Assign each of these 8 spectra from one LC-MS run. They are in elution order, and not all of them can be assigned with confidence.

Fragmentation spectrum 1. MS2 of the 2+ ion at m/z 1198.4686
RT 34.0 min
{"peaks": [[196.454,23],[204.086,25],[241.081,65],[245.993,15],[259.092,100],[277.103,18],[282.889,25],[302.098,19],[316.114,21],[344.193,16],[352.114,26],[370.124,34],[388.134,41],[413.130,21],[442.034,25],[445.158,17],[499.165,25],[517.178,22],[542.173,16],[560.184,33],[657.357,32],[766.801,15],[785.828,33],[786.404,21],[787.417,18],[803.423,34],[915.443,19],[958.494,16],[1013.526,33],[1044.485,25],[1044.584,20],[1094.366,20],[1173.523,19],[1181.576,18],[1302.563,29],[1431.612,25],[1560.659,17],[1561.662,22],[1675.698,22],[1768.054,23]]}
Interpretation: AISQKEEEEEEEEDGEEEEE (99%)
Protein: Interferon-induced protein 35 (IFI35, A0A671X926)
Fragment matches:
259.092,y2-H2O
388.134,y3-H2O
657.357,b6
1302.563,b11
1044.485,b9
1431.612,b12
1675.698,b14
1561.662,b13 13C
517.178,y4-H2O
316.114,GEE internal
786.404,b7
1094.366,y9
1173.523,b10
915.443,b8
302.098,EDG internal
277.103,y2
1560.659,b13
445.158,GEEE internal
344.193,SQK internal

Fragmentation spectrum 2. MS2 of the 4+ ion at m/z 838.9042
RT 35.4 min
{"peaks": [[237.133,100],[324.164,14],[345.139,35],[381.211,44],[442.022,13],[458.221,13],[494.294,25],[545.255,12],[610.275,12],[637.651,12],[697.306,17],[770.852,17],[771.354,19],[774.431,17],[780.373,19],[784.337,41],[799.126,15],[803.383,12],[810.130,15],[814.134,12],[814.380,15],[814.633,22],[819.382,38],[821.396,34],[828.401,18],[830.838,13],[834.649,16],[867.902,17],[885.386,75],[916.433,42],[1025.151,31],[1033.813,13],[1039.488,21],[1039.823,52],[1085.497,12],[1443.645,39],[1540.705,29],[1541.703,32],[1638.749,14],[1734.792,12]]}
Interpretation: VHSSASSELHSRGGKPPPPPSSSSITSSSSSSSR picked at isotope +1 (90%)
Protein: WAS/WASL interacting protein family member 2 (WIPF2, A0A671TT95)
Fragment matches:
237.133,b2
885.386,y9
916.433,y19^2
784.337,y8
1443.645,y15
819.382,y17^2
1541.703,y16 13C
1540.705,y16
771.354,y16^2 13C
697.306,y7
867.902,y18^2
770.852,y16^2
324.164,b3
1085.497,y11
610.275,y6
1734.792,y18

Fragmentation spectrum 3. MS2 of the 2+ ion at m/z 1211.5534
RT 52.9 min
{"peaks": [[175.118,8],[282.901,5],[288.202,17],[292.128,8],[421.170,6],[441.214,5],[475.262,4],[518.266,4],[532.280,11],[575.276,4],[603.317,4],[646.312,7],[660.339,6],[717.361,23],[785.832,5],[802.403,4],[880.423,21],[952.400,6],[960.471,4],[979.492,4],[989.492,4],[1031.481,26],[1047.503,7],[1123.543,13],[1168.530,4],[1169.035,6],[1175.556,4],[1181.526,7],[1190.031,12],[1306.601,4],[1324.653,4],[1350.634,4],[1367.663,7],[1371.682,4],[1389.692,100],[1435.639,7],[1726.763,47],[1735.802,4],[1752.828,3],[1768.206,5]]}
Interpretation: SMSSGGYGGGGRRSGSVYGGAGGSGVR picked at isotope +2 (90%)
Protein: Keratin, type I cytoskeletal 13-like (LOC115575999, A0A671WEC4)
Fragment matches:
717.361,y9
880.423,y10
1123.543,y13
532.280,y6
175.118,y1
660.339,y8
475.262,y5
979.492,y11
603.317,y7

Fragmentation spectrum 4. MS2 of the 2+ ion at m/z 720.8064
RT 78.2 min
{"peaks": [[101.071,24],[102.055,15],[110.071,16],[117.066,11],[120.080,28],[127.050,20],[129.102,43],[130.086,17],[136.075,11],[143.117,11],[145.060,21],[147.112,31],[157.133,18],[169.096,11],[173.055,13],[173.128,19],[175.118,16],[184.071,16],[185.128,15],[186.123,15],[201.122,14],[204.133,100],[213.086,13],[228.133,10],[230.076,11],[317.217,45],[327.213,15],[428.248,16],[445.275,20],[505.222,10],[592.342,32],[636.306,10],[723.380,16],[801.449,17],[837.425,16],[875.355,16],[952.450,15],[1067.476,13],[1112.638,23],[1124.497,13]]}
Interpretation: GSGN(deam)GDDNMFQIGK (98%)
Protein: Activated RNA polymerase II transcriptional coactivator p15 (sub1, A0A671VHP8)
Fragment matches:
204.133,y2
317.217,y3
129.102,y1-H2O
592.342,y5
147.112,y1
120.080,imm. F
101.071,imm. Q
145.060,b2
127.050,b2-H2O
445.275,y4
130.086,y1-NH3
184.071,b3-H2O
723.380,y6
428.248,y4-NH3
837.425,y7
186.123,y2-H2O
952.450,y8
1124.497,y10
1067.476,y9
173.055,GN(deam) internal
117.066,a2
230.076,DN internal

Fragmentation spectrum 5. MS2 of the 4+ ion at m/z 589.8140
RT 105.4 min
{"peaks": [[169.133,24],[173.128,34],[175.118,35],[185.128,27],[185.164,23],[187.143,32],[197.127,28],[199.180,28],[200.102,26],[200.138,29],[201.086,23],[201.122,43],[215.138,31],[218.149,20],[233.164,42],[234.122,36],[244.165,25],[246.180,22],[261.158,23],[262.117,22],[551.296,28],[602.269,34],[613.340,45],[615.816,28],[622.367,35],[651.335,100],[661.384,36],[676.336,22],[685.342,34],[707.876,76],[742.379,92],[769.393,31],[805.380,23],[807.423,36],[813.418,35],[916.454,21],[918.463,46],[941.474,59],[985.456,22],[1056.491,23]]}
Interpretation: GQRASLEAQIAEAEERGELAVK picked at isotope +1 (90%)
Fragment matches:
651.335,y12^2
742.379,b7
707.876,y13^2
941.474,b9
613.340,b6
807.423,y15^2
813.418,b8
615.816,y11^2
551.296,y10^2
246.180,y2

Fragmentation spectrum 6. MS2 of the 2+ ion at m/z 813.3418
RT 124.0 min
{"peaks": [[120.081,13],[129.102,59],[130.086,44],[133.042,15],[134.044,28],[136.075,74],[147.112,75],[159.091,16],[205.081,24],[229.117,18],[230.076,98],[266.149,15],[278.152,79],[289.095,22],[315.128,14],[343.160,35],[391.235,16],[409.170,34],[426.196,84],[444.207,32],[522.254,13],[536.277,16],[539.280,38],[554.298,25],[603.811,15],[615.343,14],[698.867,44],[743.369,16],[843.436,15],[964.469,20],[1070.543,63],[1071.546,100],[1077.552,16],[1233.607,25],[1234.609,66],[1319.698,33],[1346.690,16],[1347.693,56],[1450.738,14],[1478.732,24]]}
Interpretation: DNLTLWTSDSC(cam)QAD (90%)
Protein: 14-3-3 domain-containing protein (ywhaz, A0A671TNW1)
Fragment matches:
230.076,b2
426.196,b4-H2O
539.280,b5-H2O
343.160,b3
444.207,b4
134.044,y1
205.081,y2
743.369,b6
159.091,imm. W
133.042,imm. C(cam)
315.128,y3-H2O

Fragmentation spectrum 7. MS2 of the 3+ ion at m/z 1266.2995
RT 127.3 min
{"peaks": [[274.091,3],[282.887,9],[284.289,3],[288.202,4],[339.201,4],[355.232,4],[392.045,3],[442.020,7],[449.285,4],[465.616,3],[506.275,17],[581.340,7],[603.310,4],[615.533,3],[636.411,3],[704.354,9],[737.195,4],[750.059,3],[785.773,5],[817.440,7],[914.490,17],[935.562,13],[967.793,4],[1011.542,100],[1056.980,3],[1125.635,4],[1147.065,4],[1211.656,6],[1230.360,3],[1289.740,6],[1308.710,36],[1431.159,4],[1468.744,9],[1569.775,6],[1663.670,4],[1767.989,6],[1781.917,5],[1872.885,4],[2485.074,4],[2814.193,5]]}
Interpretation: LQLNKPQLPLGSSSDSDGSGSGTTC(cam)PSLPPLTADELR picked at isotope +1 (90%)
Protein: Adenosine deaminase RNA specific (adar, A0A671WCS5)
Fragment matches:
1011.542,y9
1308.710,y12
914.490,y8
506.275,y9^2
935.562,b8
1468.744,y13
704.354,y6
817.440,y7
1289.740,b12
1211.656,y11
1569.775,y14
1431.159,y29^2
339.201,b6-NH3^2
603.310,y5
355.232,b3
288.202,y2

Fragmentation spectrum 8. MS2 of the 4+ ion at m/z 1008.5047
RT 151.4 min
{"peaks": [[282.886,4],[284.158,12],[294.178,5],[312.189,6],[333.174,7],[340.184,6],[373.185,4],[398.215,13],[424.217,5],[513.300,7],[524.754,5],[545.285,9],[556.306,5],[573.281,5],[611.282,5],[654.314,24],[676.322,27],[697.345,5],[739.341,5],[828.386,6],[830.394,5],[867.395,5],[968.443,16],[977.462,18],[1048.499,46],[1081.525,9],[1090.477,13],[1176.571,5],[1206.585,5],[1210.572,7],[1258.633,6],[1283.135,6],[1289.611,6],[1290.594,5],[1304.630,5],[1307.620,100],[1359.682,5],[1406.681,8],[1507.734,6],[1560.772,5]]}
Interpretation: LHFFMPGFAPLTSRGSQQ(deam)YRSLTVPELTQQMFDAK picked at isotope +1 (30%); or LHFFMPGFAPLTSRGSQ(deam)QYRSLTVPELTQQMFDAK picked at isotope +1 (30%); or LHFFMPGFAPLTSRGSQQYRSLTVPELTQQMFDAK picked at isotope +2 (30%)
Protein: Tubulin beta chain (A0A671YHJ9)
Fragment matches for the first candidate:
1307.620,y11
1048.499,b9
676.322,b5
654.314,y11^2
977.462,b8
968.443,y8
398.215,b3
545.285,b4
1081.525,y9
1406.681,y12
333.174,y3
1210.572,y10
1507.734,y13
340.184,PEL internal
1258.633,b11
312.189,PLT internal
1289.611,y11-H2O
524.754,b9^2
830.394,b7
1290.594,y11-NH3
573.281,b10^2
739.341,y6
294.178,PLT-H2O internal
611.282,y5
867.395,y7
1359.682,b12
697.345,PELTQQ internal
373.185,PGFA internal

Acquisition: Sample from Sparus aurata. Experimental condition: material: skin mucus; treatment: hypoxia. Protease: trypsin. Spectrometer: Q Exactive.